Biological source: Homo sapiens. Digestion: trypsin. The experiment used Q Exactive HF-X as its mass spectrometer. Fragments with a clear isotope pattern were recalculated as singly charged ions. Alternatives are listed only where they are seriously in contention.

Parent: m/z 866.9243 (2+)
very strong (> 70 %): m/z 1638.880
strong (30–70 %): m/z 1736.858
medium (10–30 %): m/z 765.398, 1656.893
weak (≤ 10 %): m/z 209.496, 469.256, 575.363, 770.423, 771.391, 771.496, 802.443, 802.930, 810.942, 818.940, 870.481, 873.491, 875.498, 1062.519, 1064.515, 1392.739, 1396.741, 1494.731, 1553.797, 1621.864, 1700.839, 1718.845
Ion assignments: y8 at 765.398 | b5 at 575.363 | y14-98 at 1392.739 | b8-98 at 870.481
Peptide matches:
1) LEGIR[Label:13C(6)]PES[Phospho]PAQGSGSR[Label:13C(6)] (prob. 0.60)
2) anything else (prob. 0.40)
Neutral mass: 1731.834 Da